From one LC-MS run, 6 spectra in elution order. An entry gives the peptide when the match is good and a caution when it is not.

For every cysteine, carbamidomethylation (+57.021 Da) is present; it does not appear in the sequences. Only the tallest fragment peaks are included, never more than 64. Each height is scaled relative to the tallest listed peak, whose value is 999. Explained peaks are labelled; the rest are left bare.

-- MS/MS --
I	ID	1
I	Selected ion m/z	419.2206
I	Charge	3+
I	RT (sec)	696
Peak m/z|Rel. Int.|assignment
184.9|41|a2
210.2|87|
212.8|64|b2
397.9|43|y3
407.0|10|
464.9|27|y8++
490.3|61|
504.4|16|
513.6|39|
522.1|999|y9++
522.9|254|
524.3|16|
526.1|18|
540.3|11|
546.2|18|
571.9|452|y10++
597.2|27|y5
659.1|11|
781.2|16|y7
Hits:
1) IVDM[Oxidation]AIAQHNK, very high
Modifications: oxidation on M4
Cleavages seen: 6 of 10

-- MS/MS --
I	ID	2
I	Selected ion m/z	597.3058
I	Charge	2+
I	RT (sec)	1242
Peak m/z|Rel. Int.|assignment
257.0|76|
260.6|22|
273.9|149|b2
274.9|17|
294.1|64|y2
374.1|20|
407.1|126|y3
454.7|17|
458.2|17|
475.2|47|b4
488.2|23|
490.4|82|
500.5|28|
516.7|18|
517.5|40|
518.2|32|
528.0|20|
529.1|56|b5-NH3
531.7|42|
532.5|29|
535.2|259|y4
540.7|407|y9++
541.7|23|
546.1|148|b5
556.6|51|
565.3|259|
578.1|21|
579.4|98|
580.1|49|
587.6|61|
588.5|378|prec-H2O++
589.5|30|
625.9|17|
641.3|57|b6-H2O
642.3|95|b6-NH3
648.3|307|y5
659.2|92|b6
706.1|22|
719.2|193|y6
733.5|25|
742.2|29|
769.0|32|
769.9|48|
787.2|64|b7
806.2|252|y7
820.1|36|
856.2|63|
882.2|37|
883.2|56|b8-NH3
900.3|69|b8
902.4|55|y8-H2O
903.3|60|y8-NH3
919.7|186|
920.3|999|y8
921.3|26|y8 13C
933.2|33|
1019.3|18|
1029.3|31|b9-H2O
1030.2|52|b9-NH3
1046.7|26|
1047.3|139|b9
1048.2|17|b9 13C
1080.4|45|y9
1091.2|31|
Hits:
1) ICNSALQLM[Oxidation]K, very high
Modifications: oxidation on M9
Cleavages seen: 9 of 9

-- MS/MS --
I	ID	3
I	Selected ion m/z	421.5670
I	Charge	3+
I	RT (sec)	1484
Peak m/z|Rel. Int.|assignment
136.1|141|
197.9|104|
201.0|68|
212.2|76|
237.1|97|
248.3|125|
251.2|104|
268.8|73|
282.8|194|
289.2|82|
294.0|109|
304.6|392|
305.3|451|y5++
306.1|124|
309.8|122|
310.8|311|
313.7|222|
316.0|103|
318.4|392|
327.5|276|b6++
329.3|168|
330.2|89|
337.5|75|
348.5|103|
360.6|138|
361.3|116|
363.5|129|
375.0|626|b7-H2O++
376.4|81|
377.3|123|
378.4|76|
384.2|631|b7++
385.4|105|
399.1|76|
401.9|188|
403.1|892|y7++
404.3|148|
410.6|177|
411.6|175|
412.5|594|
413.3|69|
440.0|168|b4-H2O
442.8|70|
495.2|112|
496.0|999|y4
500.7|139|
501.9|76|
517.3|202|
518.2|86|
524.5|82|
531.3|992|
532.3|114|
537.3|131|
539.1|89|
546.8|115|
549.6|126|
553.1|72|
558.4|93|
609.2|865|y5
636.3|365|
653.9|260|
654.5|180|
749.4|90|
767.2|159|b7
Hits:
1) EKLSPVLAM[Oxidation]MK, low
2) EKLSPVLAMM[Oxidation]K, low
The doubt is over which residue is modified.

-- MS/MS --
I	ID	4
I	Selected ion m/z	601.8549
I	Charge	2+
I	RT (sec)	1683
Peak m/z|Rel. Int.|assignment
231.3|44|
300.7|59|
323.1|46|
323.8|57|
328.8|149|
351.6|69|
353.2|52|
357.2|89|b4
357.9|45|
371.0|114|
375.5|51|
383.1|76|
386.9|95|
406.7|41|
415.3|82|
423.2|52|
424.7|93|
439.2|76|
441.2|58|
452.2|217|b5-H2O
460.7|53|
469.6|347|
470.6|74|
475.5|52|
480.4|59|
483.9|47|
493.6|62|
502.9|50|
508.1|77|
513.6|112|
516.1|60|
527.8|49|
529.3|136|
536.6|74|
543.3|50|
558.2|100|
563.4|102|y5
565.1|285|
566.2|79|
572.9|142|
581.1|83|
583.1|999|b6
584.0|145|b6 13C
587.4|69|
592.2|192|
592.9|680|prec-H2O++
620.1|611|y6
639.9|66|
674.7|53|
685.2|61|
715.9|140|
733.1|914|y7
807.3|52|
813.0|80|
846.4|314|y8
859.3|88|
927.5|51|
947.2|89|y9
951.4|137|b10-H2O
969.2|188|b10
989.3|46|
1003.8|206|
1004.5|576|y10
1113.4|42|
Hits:
1) VVGTIIGSEISK, very high
Modifications: none
Cleavages seen: 7 of 11

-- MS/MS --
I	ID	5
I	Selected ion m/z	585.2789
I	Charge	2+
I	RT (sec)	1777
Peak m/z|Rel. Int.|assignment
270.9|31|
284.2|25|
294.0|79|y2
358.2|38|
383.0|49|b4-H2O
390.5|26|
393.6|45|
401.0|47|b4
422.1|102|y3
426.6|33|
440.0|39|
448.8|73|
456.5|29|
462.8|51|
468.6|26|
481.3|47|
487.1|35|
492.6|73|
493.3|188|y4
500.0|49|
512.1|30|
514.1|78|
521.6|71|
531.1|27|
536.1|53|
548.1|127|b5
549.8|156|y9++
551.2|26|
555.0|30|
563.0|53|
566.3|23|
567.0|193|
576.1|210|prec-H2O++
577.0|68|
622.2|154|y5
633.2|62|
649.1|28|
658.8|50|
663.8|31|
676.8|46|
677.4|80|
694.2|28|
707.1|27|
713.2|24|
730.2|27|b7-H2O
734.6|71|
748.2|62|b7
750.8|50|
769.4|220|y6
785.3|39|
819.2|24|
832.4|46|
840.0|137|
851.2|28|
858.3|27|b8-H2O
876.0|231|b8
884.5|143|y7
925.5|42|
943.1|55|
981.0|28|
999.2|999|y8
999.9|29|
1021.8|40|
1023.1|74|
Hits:
1) AVDDFEAQFK, very high
Modifications: none
Cleavages seen: 8 of 9

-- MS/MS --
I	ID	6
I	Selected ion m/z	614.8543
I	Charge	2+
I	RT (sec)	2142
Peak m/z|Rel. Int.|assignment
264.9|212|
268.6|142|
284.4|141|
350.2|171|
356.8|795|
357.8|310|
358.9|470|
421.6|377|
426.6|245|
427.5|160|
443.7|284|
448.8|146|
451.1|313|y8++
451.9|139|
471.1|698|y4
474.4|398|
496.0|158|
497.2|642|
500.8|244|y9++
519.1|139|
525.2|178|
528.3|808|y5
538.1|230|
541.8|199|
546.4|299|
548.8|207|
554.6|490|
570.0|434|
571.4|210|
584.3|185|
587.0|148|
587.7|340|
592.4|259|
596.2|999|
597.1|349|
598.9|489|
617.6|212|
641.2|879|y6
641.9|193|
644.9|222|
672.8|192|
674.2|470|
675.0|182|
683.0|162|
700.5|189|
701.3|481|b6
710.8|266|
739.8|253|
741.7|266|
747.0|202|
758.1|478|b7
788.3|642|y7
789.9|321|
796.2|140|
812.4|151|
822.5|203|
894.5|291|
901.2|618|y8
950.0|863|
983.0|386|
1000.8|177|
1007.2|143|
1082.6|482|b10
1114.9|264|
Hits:
1) IDVLM[Oxidation]LGPQVK, very high
Modifications: oxidation on M5
Cleavages seen: 7 of 10

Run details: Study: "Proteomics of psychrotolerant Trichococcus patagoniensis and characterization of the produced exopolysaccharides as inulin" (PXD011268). The sample under study is from Trichococcus patagoniensis. The study examines cold adaptation in the psychrotolerant bacterium Trichococcus patagoniensis, which grows best at 30 °C but can grow below 0 °C and produces exopolysaccharide in the cold. Proteomes of cells grown at 0 °C and 30 °C were compared in quadruplicate cultures. Each sample was split into 4 gel slices, and the exopolysaccharide was characterised. The sample: strain: DSM 18806T; material: cells; treatment: growth at 30 °C; extract: French press lysate, in-gel tryptic digest; fraction: gel slice d. The digestion used trypsin. Precursors were fragmented using CID; instrument: LTQ Orbitrap. The fragment scans are low resolution (about ±0.5 m/z).